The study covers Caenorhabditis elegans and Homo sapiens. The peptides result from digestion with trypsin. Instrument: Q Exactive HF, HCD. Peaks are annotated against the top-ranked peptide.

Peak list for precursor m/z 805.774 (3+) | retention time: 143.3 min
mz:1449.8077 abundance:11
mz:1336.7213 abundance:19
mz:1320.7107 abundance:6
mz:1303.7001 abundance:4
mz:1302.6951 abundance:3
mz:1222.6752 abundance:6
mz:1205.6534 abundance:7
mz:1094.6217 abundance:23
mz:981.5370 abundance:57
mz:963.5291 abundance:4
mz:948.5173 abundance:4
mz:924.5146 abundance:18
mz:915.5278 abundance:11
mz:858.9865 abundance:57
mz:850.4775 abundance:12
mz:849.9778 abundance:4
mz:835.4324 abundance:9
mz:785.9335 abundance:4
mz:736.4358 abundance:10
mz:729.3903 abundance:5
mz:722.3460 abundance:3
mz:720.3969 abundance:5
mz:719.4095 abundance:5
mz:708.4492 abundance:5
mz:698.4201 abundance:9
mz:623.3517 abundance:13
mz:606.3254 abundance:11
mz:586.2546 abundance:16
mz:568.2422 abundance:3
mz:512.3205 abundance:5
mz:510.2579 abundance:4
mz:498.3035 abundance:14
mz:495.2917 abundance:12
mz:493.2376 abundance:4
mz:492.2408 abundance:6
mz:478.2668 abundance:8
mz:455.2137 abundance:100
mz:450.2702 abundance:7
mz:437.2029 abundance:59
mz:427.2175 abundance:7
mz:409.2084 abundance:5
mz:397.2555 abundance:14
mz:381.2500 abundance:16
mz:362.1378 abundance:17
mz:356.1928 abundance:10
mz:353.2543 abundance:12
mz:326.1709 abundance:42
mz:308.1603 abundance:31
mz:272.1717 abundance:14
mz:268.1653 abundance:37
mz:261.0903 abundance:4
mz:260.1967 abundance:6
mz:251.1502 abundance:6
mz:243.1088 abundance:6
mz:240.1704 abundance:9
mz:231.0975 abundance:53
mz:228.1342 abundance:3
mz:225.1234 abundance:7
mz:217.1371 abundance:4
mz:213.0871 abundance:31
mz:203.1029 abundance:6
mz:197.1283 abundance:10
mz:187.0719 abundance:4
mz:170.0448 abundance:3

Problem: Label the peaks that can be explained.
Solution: 197.1283 (a2) | 203.1029 (int(TE-CO)) | 213.0871 (int(TE-H2O)) | 225.1234 (b2) | 228.1342 (int(LN)) | 231.0975 (int(TE)) | 243.1088 (int(NQ)) | 251.1502 (int(HL)) | 260.1967 (y2) | 261.0903 (int(EM)) | 268.1653 (int(LPG)) | 308.1603 (b3-H2O) | 326.1709 (b3) | 356.1928 (int(LNQ)) | 362.1378 (int(TEM)) | 381.2500 (int(LPGI)) | 397.2555 (y3) | 427.2175 (a4) | 437.2029 (b4-H2O) | 455.2137 (b4) | 495.2917 (int(PGILN)) | 498.3035 (y4) | 568.2422 (b5-H2O) | 586.2546 (b5) | 623.3517 (int(PGILNQ)) | 698.4201 (y6) | 849.9778 (y16-H2O++) | 850.4775 (y16-NH3++) | 858.9865 (y16++) | 915.5278 (y17++) | 924.5146 (y8) | 963.5291 (y9-H2O) | 981.5370 (y9) | 1094.6217 (y10) | 1205.6534 (y11-NH3) | 1222.6752 (y11) | 1336.7213 (y12) | 1449.8077 (y13)

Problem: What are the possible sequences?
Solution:
1) (pyro)-QITEMLPGILNQLGPESLTHLK, 99%

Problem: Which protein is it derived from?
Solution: Transcription factor BTF3 homolog (icd-1, Q18885, Caenorhabditis elegans), residues 100 to 121.